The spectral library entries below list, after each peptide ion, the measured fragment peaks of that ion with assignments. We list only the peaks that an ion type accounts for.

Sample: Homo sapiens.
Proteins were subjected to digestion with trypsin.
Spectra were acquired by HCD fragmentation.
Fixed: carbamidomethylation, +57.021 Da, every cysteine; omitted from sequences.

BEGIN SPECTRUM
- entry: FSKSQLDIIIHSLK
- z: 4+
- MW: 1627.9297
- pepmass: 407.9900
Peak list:
60.045 | 27 = immonium S
84.045 | 29 = immonium Q-NH3
84.081 | 140 = immonium K-NH3
86.097 | 981 = immonium L/I
88.040 | 20 = immonium D
110.071 | 83 = immonium H
120.080 | 1000 = immonium F
129.102 | 249 = y1-H2O
130.086 | 42 = y1-NH3
147.112 | 61 = y1
173.128 | 42 = int SL-CO
183.112 | 18 = int SL-H2O
199.180 | 57 = int II-CO
201.122 | 120 = int SL
207.112 | 33 = a2
216.098 | 45 = int SQ
225.098 | 29 = int HS
227.173 | 27 = int II
229.117 | 40 = int LD
242.646 | 18 = y4++
251.150 | 22 = int IH
260.196 | 22 = y2
299.188 | 18 = y5++
338.181 | 32 = int IHS
342.201 | 18 = int LDI
347.227 | 65 = y3
351.217 | 17 = y9+++
355.726 | 23 = y6++
364.234 | 11 = int IIH
412.274 | 17 = y7++
444.206 | 10 = int SQLD
451.267 | 22 = int IIHS
484.286 | 84 = y4
526.331 | 16 = y9++
578.292 | 18 = b5
597.369 | 115 = y5
710.453 | 65 = y6
END SPECTRUM
Match confidence: 0.99

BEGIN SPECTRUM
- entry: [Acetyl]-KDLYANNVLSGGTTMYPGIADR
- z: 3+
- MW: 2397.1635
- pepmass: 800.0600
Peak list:
104.053 | 76 = immonium M
136.076 | 509 = immonium Y
143.118 | 184 = a1
155.082 | 74 = int PG
157.134 | 69 = int IA-CO
171.113 | 97 = b1
173.129 | 143 = int LS-CO
175.120 | 293 = y1
183.114 | 82 = int LS-H2O
185.129 | 215 = int IA
185.165 | 117 = int VL-CO
201.123 | 197 = int LS
213.160 | 127 = int VL
229.094 | 39 = int NN
242.114 | 206 = int GTT-H2O
242.150 | 155 = int GIA
260.124 | 142 = int GTT
273.119 | 37 = y2-NH3
286.140 | 197 = b2
290.143 | 58 = y2
314.674 | 193 = y6++
361.180 | 129 = y3
399.225 | 237 = b3
431.209 | 195 = b7++
480.746 | 127 = b8++
531.288 | 118 = y5
562.283 | 109 = b4
582.286 | 37 = y11-H2O++
628.342 | 1000 = y6
633.326 | 104 = b5
654.808 | 40 = y13-NH3++
747.364 | 85 = b6
791.408 | 433 = y7
844.385 | 115 = b7-NH3
861.407 | 212 = b7
877.424 | 90 = b16-NH3++
877.921 | 161 = b16-NH3++ M+1
922.447 | 241 = y8
943.445 | 100 = b8-NH3
960.476 | 158 = b8
1023.498 | 138 = y9
1181.570 | 91 = y11
1220.564 | 38 = y12-H2O
1238.572 | 111 = y12
1307.600 | 77 = y13-H2O
1325.611 | 119 = y13
1438.676 | 72 = y14
END SPECTRUM
Match confidence: 0.98